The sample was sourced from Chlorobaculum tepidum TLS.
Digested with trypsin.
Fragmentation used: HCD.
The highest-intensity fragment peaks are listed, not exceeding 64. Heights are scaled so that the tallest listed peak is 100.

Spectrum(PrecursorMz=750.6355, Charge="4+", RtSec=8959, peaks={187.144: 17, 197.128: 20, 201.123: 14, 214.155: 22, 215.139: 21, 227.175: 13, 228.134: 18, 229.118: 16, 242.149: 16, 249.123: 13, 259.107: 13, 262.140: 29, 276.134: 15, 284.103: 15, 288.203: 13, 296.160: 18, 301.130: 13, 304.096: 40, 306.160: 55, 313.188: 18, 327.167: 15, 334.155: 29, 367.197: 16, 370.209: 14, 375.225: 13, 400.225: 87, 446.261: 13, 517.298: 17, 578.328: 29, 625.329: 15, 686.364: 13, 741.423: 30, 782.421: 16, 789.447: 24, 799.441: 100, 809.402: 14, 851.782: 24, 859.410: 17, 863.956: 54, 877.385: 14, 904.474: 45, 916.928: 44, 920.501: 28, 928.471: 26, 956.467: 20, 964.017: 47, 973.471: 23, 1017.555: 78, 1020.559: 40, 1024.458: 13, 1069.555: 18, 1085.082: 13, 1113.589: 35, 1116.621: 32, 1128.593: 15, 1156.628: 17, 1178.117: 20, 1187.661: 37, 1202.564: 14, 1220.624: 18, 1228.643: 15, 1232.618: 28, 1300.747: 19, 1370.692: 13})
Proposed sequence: FWNPTQGEISIGGQTIDKLDPEELRR (fairly high)
PTMs: none
Formula: C132H207N37O43
Monoisotopic mass: 2998.5148 Da
Precursor error: -0.7 ppm
Bond coverage: 9 of 25
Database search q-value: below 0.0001
Protein match: ABC transporter, ATP-binding protein CydC (cydC, Q8KBG5)
Protein positions: 385-410
Precursor neutral mass: 2998.513 Da
Residues the ladder does not order: F1-W2, N3-Q6, G12-D17, K18-D20, P21-R26
Peaks accounted for: 228.134 = internal-IGG; 306.160 = a2; 327.167 = internal-PTQ; 334.155 = b2; 400.225 = y6²⁺; 578.328 = y9²⁺; 625.329 = internal-PEELR; 782.421 = y6-NH3; 799.441 = y6; 863.956 = y15²⁺; 920.501 = y16²⁺; 964.017 = y17²⁺; 1020.559 = y18²⁺; 1085.082 = y19²⁺; 1113.589 = y20²⁺